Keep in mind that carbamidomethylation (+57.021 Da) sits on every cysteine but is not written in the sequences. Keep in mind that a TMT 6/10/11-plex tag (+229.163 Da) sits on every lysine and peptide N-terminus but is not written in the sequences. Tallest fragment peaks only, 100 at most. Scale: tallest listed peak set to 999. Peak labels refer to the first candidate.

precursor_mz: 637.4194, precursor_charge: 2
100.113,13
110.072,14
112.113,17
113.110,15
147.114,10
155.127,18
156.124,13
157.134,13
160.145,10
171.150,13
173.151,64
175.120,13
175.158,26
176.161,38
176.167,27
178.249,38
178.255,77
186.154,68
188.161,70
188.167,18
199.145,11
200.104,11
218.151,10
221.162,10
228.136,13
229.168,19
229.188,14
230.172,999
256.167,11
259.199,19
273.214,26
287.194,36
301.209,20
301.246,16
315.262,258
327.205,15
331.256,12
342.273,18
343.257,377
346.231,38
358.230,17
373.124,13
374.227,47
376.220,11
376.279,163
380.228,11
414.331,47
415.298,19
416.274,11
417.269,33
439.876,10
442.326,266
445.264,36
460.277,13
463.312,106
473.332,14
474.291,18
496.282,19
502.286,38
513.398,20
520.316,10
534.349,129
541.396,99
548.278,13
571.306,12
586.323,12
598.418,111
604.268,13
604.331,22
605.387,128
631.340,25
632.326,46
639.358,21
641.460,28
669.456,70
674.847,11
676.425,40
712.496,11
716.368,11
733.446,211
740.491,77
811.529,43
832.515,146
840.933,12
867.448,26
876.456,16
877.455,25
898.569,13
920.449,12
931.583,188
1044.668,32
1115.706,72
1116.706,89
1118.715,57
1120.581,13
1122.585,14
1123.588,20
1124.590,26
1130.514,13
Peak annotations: 171.150 int VV-CO, 199.145 int VV, 200.104 int GAA, 228.136 int VGA, 230.172 cleaved tag, 256.167 int VVG, 315.262 a1+, 327.205 int VVGA, 343.257 b1+, 376.279 y1+, 414.331 a2+, 442.326 b2+, 463.312 y2+, 513.398 a3+, 534.349 y3+, 541.396 b3+, 598.418 b4+, 605.387 y4+, 641.460 a5+, 669.456 b5+, 676.425 y5+, 712.496 a6+, 733.446 y6+, 740.491 b6+, 811.529 b7+, 832.515 y7+, 898.569 b8+, 931.583 y8+
Top candidate: IVVGAAASK
Reliability: confident, 99%
Mass error: +5.6 ppm
Matched intensity: 68%
Protein: Putative cell wall binding repeat 2-containing protein (Dhaf_4483, B8FWI6)
Measured neutral mass: 1272.824 Da
Order not shown by the fragments: none

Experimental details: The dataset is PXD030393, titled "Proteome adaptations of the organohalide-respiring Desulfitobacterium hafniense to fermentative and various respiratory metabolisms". The analysed material came from Desulfitobacterium hafniense DCB-2. Recorded for this sample: strain: DCB-2; material: cells; extract: OFF-Gel peptide fraction; fraction: 12. The sample was digested using trypsin. The instrument was Orbitrap Fusion Lumos, and the fragmentation method was HCD.